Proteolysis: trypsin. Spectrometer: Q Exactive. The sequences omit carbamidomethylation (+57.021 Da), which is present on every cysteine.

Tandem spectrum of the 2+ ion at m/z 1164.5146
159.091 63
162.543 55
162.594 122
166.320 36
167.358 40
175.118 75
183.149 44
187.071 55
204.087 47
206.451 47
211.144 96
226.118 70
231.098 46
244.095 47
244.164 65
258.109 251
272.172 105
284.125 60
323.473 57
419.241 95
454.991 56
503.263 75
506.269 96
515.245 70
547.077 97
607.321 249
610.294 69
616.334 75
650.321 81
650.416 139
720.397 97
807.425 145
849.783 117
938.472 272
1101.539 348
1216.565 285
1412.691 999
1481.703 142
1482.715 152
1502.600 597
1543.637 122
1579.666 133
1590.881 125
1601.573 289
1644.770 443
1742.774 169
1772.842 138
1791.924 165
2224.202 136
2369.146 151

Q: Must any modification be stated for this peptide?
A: Yep: phosphorylation on S9.

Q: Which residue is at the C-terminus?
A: That is arginine (R).

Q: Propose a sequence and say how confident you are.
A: {"DPALSGAHS(ph)PVDYMSITSFPR": 0.90}

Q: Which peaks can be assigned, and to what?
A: 175.118: y1 | 272.172: y2 | 284.125: b3 | 419.241: y3 | 506.269: y4 | 607.321: y5 | 720.397: y6 | 807.425: y7 | 938.472: y8 | 1101.539: y9 | 1216.565: y10 | 1412.691: y12 | 1481.703: y13-98 | 1482.715: y13-98 M+1 | 1579.666: y13

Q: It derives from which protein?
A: Glutathione hydrolase (LOC113068654, A0A6P6MMF0, Carassius auratus), residues 17 to 37.

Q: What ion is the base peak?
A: Identity of m/z 1412.691: y12 - the last 12 residues (PVDYMSITSFPR), charge 1+.